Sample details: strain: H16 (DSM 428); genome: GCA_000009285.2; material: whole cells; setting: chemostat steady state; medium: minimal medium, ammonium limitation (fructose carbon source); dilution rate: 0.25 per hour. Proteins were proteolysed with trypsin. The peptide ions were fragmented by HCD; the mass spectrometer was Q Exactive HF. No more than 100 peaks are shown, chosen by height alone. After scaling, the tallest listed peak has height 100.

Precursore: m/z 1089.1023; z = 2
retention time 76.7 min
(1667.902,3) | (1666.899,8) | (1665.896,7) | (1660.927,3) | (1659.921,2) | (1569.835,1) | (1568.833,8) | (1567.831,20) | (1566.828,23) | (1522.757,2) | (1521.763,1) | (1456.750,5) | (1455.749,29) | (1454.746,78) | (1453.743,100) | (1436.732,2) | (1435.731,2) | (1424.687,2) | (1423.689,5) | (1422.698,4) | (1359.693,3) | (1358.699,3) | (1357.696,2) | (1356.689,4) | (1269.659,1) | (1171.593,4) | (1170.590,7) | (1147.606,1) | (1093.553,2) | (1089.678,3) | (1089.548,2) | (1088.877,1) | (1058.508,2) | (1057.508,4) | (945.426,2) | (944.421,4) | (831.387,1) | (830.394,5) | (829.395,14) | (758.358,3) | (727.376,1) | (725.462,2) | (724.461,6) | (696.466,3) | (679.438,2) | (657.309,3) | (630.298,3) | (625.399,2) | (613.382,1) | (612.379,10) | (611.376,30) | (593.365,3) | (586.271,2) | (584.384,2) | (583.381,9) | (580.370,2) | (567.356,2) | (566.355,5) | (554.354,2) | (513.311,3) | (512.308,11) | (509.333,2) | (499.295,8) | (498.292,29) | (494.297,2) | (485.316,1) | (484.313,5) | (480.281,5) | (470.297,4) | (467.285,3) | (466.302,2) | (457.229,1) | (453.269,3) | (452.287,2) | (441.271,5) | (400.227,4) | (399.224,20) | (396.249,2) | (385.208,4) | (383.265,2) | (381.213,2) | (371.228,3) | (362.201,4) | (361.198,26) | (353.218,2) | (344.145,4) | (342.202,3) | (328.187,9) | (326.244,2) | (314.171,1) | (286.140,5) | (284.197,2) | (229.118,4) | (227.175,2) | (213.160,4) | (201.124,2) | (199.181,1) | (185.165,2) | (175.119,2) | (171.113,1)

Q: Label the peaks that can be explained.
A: 175.119 y1, 361.198 y2, 630.298 y5, 758.358 y7, 829.395 y8, 944.421 y9, 1057.508 y10, 1170.590 y11, 1269.659 y12, 1356.689 y13, 1453.743 y14, 727.376 y14^2, 1566.828 y15, 1665.896 y16, 171.113 b2, 284.197 b3, 399.224 b4, 512.308 b5, 611.376 b6, 724.461 b7, 1435.731 y14-H2O, 381.213 b4-H2O, 494.297 b5-H2O, 593.365 b6-H2O, 371.228 a4, 484.313 a5, 583.381 a6, 696.466 a7, 185.165 int. LV-CO, 199.181 int. LL-CO, 201.124 int. ID-CO, 213.160 int. LV, 227.175 int. LL, 229.118 int. ID, 286.140 int. GID, 326.244 int. LVI, 328.187 int. DLV, 342.202 int. IDL, 441.271 int. IDLV, 362.201 y2 isotope, 400.227 b4 isotope, 485.316 a5 isotope, 513.311 b5 isotope, 584.384 a6 isotope, 612.379 b6 isotope, 613.382 b6 2nd isotope, 725.462 b7 isotope, 830.394 y8 isotope, 945.426 y9 isotope, 1058.508 y10 isotope, 1171.593 y11 isotope, 1357.696 y13 isotope, 1358.699 y13 2nd isotope, 1359.693 y13 3rd isotope, 1436.732 y14-H2O isotope, 1454.746 y14 isotope, 1455.749 y14 2nd isotope, 1456.750 y14 3rd isotope, 1567.831 y15 isotope, 1568.833 y15 2nd isotope, 1569.835 y15 3rd isotope, 1666.899 y16 isotope, 1667.902 y16 2nd isotope

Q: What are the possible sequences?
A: IGIDLVIPSVLLDAGAGPDWR
Confidence in the match: 99%